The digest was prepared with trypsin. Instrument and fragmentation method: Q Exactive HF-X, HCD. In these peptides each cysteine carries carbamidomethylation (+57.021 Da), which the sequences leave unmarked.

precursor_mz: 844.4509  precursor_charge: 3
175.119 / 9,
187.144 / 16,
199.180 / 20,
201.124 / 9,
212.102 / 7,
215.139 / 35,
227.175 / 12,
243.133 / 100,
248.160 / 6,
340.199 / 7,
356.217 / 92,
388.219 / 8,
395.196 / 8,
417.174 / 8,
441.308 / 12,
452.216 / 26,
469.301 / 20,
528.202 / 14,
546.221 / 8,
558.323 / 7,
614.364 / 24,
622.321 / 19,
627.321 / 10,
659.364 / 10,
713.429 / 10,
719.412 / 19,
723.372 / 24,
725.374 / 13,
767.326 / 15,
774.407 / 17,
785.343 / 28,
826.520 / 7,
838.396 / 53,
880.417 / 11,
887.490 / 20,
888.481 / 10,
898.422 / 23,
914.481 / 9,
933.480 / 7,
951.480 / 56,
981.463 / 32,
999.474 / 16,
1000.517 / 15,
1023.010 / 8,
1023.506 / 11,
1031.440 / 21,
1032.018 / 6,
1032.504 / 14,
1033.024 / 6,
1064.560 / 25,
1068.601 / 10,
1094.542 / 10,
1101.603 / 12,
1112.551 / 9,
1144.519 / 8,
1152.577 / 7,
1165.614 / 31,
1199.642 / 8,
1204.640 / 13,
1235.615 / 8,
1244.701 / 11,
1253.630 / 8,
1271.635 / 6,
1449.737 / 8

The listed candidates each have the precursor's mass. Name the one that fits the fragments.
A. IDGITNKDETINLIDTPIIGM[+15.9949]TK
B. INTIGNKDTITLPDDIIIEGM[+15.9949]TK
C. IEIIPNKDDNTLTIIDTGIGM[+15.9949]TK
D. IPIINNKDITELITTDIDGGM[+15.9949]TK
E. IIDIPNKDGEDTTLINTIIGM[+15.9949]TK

C - IEIIPNKDDNTLTIIDTGIGM[+15.9949]TK. Matches (b and y ions) = 4 for A, 3 for B, 16 for C, 3 for D and 5 for E.

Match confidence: 99%
Peak labels: int. II-CO = 199.180; int. PN = 212.102; a(2) = 215.139; int. II = 227.175; b(2) = 243.133; y(2) = 248.160; int. PNK = 340.199; b(3) = 356.217; y(4)-CH4SO = 388.219; y(3) = 395.196; a(4) = 441.308; y(4) = 452.216; b(4) = 469.301; y(6)-CH4SO = 558.323; y(6) = 622.321; b(11)++ = 627.321; y(7) = 723.372; y(8) = 838.396; y(9) = 951.480; y(19)-H2O++ = 1023.010; y(19)-NH3++ = 1023.506; y(19)++ = 1032.018; y(10) = 1064.560; b(10) = 1152.577; y(11) = 1165.614; b(11)-H2O = 1235.615; b(11) = 1253.630